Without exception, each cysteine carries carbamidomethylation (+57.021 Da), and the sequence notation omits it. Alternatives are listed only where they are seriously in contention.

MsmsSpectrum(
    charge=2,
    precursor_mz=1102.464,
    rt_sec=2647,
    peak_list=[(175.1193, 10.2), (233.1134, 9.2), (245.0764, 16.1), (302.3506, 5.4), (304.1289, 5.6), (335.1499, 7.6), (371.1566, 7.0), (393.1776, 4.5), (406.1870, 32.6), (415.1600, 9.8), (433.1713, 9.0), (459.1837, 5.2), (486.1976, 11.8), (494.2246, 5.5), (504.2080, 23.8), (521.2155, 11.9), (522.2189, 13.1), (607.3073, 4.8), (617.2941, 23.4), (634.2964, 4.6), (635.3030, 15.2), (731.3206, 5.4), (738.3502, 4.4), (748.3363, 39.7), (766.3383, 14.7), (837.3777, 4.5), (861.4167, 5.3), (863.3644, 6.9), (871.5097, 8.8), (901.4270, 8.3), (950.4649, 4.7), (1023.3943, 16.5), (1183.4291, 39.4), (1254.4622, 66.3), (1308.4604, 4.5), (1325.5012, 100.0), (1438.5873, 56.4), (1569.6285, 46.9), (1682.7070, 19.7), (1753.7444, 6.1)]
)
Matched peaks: 175.12 is y(1) | 335.15 is y(2) | 406.19 is y(3) | 521.22 is y(4) | 634.30 is y(5) | 748.34 is y(6) | 863.36 is y(7) | 1023.39 is y(8) | 1183.43 is y(9) | 1254.46 is y(10) | 1325.50 is y(11) | 1438.59 is y(12) | 1569.63 is y(13) | 1682.71 is y(14) | 1753.74 is y(15) | 522.22 is b(5) | 635.30 is b(6) | 766.34 is b(7) | 950.46 is b(9) | 731.32 is y(6)-NH3 | 1308.46 is y(11)-NH3 | 433.17 is b(4)-H2O | 504.21 is b(5)-H2O | 617.29 is b(6)-H2O | 861.42 is b(8)-H2O | 494.22 is a(5) | 607.31 is a(6) | 738.35 is a(7) | 393.18 is GYTA internal
Ranked matches:
1. EGYTALMIAACCDNLDACR (prob. 99%)
Elemental formula: C88H142N26O32S4
Monoisotopic mass: 2202.9166 Da
Cleavages seen: 15 of 18
Organism: Giardia duodenalis

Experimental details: Source organism: Giardia duodenalis assemblage B. Recorded for this sample: strain: WBC6; material: trophozoites; genotype: wild type (untransfected); medium: modified TYI-S-33. enzyme=trypsin. Fragment spectra were generated by HCD and measured on Q Exactive HF.